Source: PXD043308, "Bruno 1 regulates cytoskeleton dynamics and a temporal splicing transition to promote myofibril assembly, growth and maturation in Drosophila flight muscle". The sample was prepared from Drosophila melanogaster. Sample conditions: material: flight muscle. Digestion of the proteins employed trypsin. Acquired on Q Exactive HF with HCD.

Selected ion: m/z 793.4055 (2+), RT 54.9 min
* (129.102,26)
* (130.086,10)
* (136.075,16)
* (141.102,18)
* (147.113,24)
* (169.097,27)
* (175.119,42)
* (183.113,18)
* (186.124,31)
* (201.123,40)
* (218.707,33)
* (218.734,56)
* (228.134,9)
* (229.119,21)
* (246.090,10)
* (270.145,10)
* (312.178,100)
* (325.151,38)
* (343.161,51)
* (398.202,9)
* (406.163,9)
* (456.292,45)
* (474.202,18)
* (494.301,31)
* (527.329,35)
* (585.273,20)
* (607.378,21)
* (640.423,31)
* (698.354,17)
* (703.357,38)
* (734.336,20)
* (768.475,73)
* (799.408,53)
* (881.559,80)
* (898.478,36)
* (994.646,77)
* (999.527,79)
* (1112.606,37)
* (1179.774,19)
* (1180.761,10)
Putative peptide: EVNMLTVTLSADHR - 99%
Modified residues: none
Monoisotopic mass: 1584.7930 Da
Error: +2.2 ppm
Intensity explained: 42%
Neutral mass: 1584.796 Da
Order not fixed by the main ion series: E1-V2, S10-D12
Fragment assignments:
* 175.119 = y(1)
* 201.123 = a(2)
* 229.119 = b(2)
* 246.090 = int(NM)
* 312.178 = y(2)
* 325.151 = b(3)-H2O
* 343.161 = b(3)
* 474.202 = b(4)
* 585.273 = y(5)
* 698.354 = y(6)
* 799.408 = y(7)
* 898.478 = y(8)
* 999.527 = y(9)
* 1112.606 = y(10)